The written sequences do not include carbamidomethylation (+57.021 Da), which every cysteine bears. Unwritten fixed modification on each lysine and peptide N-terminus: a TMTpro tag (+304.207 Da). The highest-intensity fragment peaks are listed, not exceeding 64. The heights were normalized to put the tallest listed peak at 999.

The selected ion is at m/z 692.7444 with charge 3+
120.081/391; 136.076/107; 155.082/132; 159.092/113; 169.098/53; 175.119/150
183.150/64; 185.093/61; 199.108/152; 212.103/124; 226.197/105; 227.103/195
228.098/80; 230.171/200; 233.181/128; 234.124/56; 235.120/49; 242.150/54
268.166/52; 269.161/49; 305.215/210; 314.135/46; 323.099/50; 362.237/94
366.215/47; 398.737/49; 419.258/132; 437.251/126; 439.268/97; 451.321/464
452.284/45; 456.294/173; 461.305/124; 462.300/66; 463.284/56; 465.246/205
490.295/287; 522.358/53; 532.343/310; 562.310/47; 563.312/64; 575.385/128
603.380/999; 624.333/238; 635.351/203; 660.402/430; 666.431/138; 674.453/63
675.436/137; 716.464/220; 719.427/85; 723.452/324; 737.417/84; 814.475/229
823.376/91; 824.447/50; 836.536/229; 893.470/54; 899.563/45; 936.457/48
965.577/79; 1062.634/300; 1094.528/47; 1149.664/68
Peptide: NALGPGLSPELGPLPALR, 0.99
Elemental formula: C88[13C]7H159N23[15N]2O26
Precursor error: +2.4 ppm
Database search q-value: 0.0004
Species: Rattus norvegicus
Observed mass: 2075.211 Da
Order not fixed by the main ion series: P5-G6, P13-L14, P15-L17
Matched peaks: 155.082 int. GP | 169.098 int. PA | 175.119 y1 | 185.093 int. SP | 199.108 int. PE-CO | 212.103 int. GPG | 227.103 int. PE | 242.150 int. ALG | 268.166 int. LGP | 305.215 intact tag | 314.135 int. SPE | 419.258 b1 | 439.268 y4-NH3 | 456.294 y4 | 462.300 a2 | 490.295 b2 | 575.385 a3 | 603.380 b3 | 660.402 b4 | 666.431 y6 | 723.452 y7 | 814.475 b6 | 836.536 y8 | 965.577 y9 | 1062.634 y10 | 1149.664 y11

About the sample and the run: The sample originates from Rattus norvegicus. The enzyme used for digestion was trypsin. Spectra were recorded on Orbitrap Fusion using HCD fragmentation.